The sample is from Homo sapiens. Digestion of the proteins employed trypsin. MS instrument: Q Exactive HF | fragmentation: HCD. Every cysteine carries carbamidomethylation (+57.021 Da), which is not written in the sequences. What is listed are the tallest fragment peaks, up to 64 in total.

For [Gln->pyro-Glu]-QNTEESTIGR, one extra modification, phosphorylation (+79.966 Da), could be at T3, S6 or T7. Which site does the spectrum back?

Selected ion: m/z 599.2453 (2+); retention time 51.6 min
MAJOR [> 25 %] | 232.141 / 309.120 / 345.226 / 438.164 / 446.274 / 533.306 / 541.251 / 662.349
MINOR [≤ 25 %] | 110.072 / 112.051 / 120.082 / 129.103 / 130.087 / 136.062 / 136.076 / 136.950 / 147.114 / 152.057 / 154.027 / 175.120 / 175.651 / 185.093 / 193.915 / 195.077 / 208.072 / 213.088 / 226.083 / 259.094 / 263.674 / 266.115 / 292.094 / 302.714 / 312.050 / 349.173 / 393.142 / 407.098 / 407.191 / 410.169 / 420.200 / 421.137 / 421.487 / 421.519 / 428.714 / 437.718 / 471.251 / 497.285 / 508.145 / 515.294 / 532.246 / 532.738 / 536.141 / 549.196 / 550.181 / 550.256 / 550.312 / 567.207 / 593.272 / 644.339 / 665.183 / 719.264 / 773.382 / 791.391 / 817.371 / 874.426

The ion evidence from y5+ at 533.306, y6+ at 662.349 and b5+ at 665.183 matches a modified T3 and not a modification on S6. y4+ at 446.274, y5+ at 533.306 and y6+ at 662.349 can be explained by T3 but not by T7. [Gln->pyro-Glu]-QNT[Phospho]EESTIGR, with T3 as the site.

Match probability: 0.99
Assigned peaks:
533.31  y5+
232.14  y2+
662.35  y6+
438.16  b4-H3PO4+
309.12  b3-H3PO4+
446.27  y4+
345.23  y3+
567.21  b5-H3PO4+
175.12  y1+
665.18  b5+
773.38  y7-H2O+
644.34  y6-H2O+
437.72  y8-H3PO4++
791.39  y7+
407.10  b3+
226.08  b2+
536.14  b4+
259.09  int EE
550.26  precursor-H3PO4++
874.43  y8-H3PO4+
208.07  b2-H2O+
515.29  y5-H2O+
508.15  a4+